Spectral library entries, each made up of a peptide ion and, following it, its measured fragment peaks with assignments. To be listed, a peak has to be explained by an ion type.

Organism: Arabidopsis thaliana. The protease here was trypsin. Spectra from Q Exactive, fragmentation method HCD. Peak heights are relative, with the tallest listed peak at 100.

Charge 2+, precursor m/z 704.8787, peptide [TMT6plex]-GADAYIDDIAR
(230.174 100%) "cleaved tag",
(175.121 65%) "y1",
(359.247 59%) "y3",
(1050.509 56%) "b8",
(474.274 47%) "y4",
(707.366 44%) "b5",
(936.489 43%) "y8",
(473.262 41%) "b3",
(136.078 29%) "immonium Y",
(935.483 26%) "b7",
(544.299 25%) "b4",
(229.132 13%) "y2-17",
(679.375 13%) "a5",
(287.198 12%) "b1",
(330.239 11%) "a2",
(158.094 10%) "y1-17",
(820.457 9%) "b6",
(358.239 7%) "b2",
(185.131 7%) "IA internal",
(246.161 6%) "y2",
(589.302 5%) "y5",
(1122.570 5%) "y10",
(112.088 5%) "immonium R-17",
(457.248 4%) "y4-17"
Probability: 99%

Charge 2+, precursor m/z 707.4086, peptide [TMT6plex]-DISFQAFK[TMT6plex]
(230.169 100%) "cleaved tag",
(345.195 49%) "b1",
(376.274 43%) "y1",
(120.080 26%) "immonium F",
(820.437 25%) "b5",
(523.341 22%) "y2",
(545.305 21%) "b3",
(891.471 20%) "b6",
(594.379 20%) "y3",
(458.278 18%) "b2",
(956.536 15%) "y6",
(430.287 14%) "a2",
(692.378 14%) "b4",
(1038.544 10%) "b7",
(792.444 9%) "a5",
(869.505 9%) "y5",
(664.382 8%) "a4",
(1069.617 8%) "y7",
(698.897 6%) "prec-17^2",
(1070.606 5%) "y7 isotope",
(517.317 5%) "a3"
Probability: 99%

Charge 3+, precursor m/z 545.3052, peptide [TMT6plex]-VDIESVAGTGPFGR
(755.425 100%) "b5-18",
(773.436 87%) "b5",
(686.402 80%) "b4",
(444.273 78%) "b2",
(691.363 75%) "y7",
(762.401 64%) "y8",
(557.359 58%) "b3",
(533.291 38%) "y5",
(476.270 32%) "y4",
(744.389 23%) "y8-18",
(745.432 18%) "a5",
(673.351 18%) "y7-18",
(634.342 17%) "y6",
(159.115 16%) "SV-28 internal",
(175.122 15%) "y1",
(238.638 14%) "y4^2",
(872.504 13%) "b6",
(337.180 12%) "y7-18^2",
(379.215 12%) "y3",
(854.498 11%) "b6-18",
(329.244 11%) "b1",
(658.406 10%) "a4",
(155.084 9%) "GP internal",
(232.144 9%) "y2",
(230.173 9%) "cleaved tag",
(459.244 7%) "y4-17",
(844.511 7%) "a6",
(217.137 7%) "PF-28 internal",
(308.669 6%) "y6-18^2",
(187.111 5%) "SV internal",
(529.363 5%) "a3",
(215.118 5%) "y2-17",
(302.157 5%) "GPF internal",
(158.095 4%) "y1-17",
(120.083 4%) "immonium F",
(112.089 4%) "immonium R-17",
(245.133 4%) "PF internal",
(159.079 4%) "GT internal",
(267.149 3%) "y5^2",
(861.469 3%) "y9"
Probability: 99%

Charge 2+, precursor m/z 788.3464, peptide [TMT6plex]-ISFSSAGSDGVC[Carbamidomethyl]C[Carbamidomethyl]
(339.077 100%) "y2",
(179.048 61%) "y1",
(133.042 56%) "immonium C(cam)",
(230.169 56%) "cleaved tag",
(1138.554 52%) "b10",
(321.066 36%) "y2-18",
(1081.534 31%) "b9",
(343.251 26%) "b1",
(430.285 24%) "b2",
(664.377 24%) "b4",
(751.411 23%) "b5",
(822.441 23%) "b6",
(577.354 23%) "b3",
(1209.634 16%) "a11",
(733.408 15%) "b5-18",
(879.480 15%) "b7",
(315.257 11%) "a1",
(966.495 8%) "b8",
(804.425 7%) "b6-18",
(1210.622 7%) "a11 isotope",
(665.392 7%) "b4 isotope",
(794.454 7%) "a6",
(646.373 6%) "b4-18",
(549.352 6%) "a3",
(823.456 6%) "b6 isotope",
(723.424 6%) "a5",
(344.259 6%) "b1 isotope",
(120.081 6%) "immonium F",
(1237.634 5%) "b11",
(938.510 5%) "a8"
Probability: 99%

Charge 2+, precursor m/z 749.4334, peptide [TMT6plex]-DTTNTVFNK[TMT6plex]
(230.174 100%) "cleaved tag",
(637.398 32%) "y3",
(376.282 31%) "y1",
(762.391 28%) "b5",
(345.204 26%) "b1",
(490.325 21%) "y2",
(861.466 20%) "b6",
(661.350 16%) "b4",
(740.926 15%) "prec-17^2",
(734.405 14%) "a5",
(736.467 12%) "y4",
(446.251 12%) "b2",
(547.305 11%) "b3",
(418.259 11%) "a2",
(1154.670 9%) "y8 isotope",
(1052.603 8%) "y7",
(837.524 8%) "y5",
(1008.539 8%) "b7",
(843.455 7%) "b6-18",
(1153.649 7%) "y8",
(833.477 6%) "a6",
(744.392 5%) "b5-18",
(740.434 5%) "prec-18^2",
(951.569 5%) "y6"
Probability: 99%

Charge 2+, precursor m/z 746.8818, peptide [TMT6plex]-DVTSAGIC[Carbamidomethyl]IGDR
(230.169 100%) "cleaved tag",
(175.118 86%) "y1",
(345.195 60%) "b1",
(760.398 54%) "b6",
(1148.580 41%) "y11",
(873.473 31%) "b7",
(1049.505 27%) "y10",
(444.262 22%) "b2",
(1149.567 20%) "y11 isotope",
(545.310 19%) "b3",
(133.042 18%) "immonium C(cam)",
(632.343 18%) "b4",
(948.455 18%) "y9",
(1033.517 17%) "b8",
(737.873 17%) "prec-18^2",
(1318.635 16%) "b11",
(416.269 15%) "a2",
(158.091 13%) "y1-17",
(246.124 12%) "IC[Carbamidomethyl]-28 internal",
(703.374 12%) "b5",
(790.395 11%) "y7",
(845.488 11%) "a7",
(112.087 11%) "immonium R-17",
(614.332 11%) "b4-18",
(1034.507 9%) "b8 isotope",
(274.120 9%) "IC[Carbamidomethyl] internal",
(861.433 8%) "y8",
(273.115 7%) "y2-17",
(331.141 6%) "GIC[Carbamidomethyl] internal"
Probability: 99%